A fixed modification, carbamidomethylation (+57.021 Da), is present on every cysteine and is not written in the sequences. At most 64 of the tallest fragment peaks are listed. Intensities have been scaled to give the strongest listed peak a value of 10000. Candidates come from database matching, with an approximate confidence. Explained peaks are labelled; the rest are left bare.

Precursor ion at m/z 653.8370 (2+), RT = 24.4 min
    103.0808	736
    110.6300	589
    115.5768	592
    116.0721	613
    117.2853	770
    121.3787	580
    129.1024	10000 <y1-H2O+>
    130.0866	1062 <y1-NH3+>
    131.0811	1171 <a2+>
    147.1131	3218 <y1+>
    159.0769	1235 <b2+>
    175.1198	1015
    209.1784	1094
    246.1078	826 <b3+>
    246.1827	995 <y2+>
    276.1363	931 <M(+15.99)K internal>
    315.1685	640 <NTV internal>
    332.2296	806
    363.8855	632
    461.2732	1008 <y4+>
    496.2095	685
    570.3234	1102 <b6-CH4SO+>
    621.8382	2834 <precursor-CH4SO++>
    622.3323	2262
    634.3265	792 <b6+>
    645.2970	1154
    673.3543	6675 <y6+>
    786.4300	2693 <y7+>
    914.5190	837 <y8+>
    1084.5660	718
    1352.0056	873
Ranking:
1. SASM(+15.99)KLPDNTVK | confident, 99%
Mods: oxidation on M4
Elemental formula: C54H95N15O20S
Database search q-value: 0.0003
Source protein: Ladinin-1 (LAD1, O00515)
Protein's organism: Homo sapiens
Observed mass: 1305.659 Da
Order not shown by the fragments: S1-A2, P7-D8, N9-T10

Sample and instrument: organism=Homo sapiens. The sample: run type: fraction series; material: kidney cortex biopsy, pooled; fraction: gel slice 10. Protein cleavage by trypsin. Measurements were performed with Q Exactive HF as the instrument.